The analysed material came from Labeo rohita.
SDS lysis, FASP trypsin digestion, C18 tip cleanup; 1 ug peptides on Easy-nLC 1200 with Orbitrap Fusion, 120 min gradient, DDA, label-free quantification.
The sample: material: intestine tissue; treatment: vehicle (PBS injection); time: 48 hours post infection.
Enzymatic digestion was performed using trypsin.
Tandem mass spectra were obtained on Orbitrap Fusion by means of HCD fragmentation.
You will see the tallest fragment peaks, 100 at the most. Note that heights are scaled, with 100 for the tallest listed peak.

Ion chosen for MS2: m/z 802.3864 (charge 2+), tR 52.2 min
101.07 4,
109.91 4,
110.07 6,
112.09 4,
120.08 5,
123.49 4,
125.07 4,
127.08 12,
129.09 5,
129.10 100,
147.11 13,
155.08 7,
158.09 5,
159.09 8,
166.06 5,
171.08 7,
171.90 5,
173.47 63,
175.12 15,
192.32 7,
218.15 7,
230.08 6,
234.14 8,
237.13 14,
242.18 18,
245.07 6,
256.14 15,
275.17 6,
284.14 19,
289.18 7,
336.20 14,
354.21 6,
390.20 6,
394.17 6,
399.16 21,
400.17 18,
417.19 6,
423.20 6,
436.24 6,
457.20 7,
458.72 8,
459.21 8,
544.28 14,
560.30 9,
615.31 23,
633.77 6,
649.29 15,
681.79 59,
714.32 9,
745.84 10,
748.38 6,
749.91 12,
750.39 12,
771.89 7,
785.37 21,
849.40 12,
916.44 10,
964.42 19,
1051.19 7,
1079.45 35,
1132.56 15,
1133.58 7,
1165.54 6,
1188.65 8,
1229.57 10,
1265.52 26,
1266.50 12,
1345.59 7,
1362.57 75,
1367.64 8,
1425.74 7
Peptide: LKPWDYSYDTTSK 0.99
Molecular formula: C74H106N16O24 | Calculated monoisotopic mass: 1602.7566 Da | Backbone bonds with an ion: 8 of 12 | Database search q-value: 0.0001 | Measured neutral mass: 1602.758 Da
Matched peaks: 129.10 [y1-H2O], 147.11 [y1], 159.09 [immonium W], 234.14 [y2], 242.18 [b2], 399.16 [PWD internal], 436.24 [y4], 681.79 [y11^2], 714.32 [y6], 964.42 [y8], 1079.45 [y9], 1265.52 [y10], 1362.57 [y11]